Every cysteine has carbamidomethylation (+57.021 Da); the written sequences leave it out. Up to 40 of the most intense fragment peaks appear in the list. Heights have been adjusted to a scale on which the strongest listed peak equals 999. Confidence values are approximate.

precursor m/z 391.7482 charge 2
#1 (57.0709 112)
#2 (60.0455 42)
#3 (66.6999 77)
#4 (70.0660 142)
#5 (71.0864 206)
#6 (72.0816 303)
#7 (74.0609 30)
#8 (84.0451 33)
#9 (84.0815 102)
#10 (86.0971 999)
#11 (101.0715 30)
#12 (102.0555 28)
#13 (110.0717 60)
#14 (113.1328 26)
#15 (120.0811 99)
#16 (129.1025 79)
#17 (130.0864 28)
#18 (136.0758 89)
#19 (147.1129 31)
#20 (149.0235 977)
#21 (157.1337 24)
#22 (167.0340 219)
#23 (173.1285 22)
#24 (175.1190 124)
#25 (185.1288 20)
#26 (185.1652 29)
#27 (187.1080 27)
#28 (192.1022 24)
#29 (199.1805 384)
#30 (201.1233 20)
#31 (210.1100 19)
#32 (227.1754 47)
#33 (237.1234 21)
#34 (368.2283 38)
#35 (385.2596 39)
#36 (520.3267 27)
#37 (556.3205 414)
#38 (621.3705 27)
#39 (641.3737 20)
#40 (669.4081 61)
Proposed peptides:
1) LIGNPIR [75%]
2) LIGNPLR [15%]
Mass alone cannot separate the I and L versions.
Neutral mass: 781.482 Da
Fragment ions (first sequence): 175.1190 (y1+); 385.2596 (y3+); 556.3205 (y5+); 669.4081 (y6+); 227.1754 (b2+); 368.2283 (y3-NH3+); 199.1805 (a2+); 70.0660 (imm(P)); 86.0971 (imm(L/I))

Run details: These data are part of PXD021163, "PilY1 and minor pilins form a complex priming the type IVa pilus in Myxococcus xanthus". The sample was prepared from Myxococcus xanthus DK 1622. The sample: strain: DK1622 derivative. Proteins were cut into peptides with trypsin. For these measurements the instrument was Q Exactive.